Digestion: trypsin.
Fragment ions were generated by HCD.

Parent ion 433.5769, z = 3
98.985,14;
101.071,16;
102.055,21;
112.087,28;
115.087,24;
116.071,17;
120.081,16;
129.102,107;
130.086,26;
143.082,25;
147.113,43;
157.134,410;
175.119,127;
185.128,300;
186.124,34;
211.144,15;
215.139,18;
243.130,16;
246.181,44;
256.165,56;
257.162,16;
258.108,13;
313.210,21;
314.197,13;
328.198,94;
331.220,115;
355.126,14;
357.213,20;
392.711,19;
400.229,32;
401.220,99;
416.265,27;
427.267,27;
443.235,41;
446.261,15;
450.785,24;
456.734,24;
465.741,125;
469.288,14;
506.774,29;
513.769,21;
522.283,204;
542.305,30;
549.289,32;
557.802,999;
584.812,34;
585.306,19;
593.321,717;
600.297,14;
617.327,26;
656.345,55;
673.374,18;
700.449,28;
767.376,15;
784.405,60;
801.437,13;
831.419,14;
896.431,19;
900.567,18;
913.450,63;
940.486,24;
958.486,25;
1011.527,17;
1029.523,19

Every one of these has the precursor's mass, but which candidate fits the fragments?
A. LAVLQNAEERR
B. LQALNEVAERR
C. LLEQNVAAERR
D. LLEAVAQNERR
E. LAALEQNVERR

Final answer: E, LAALEQNVERR.

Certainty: confident
Identified fragments: Q immonium 101.071, E immonium 102.055, R-NH3 immonium 112.087, int AA-CO 115.087, int AA 143.082, a2 157.134, y1 175.119, b2 185.128, b3 256.165, int EQ 258.108, y2-H2O 313.210, y2-NH3 314.197, y2 331.220, y6-NH3²⁺ 392.711, y6²⁺ 401.220, y3-NH3 443.235, y7-H2O²⁺ 456.734, y7²⁺ 465.741, y8-NH3²⁺ 513.769, y8²⁺ 522.283, y4-NH3 542.305, y9-NH3²⁺ 549.289, y9²⁺ 557.802, y10-NH3²⁺ 584.812, y10²⁺ 593.321, y5-NH3 656.345, y5 673.374, y6-NH3 784.405, y6 801.437, y7-NH3 913.450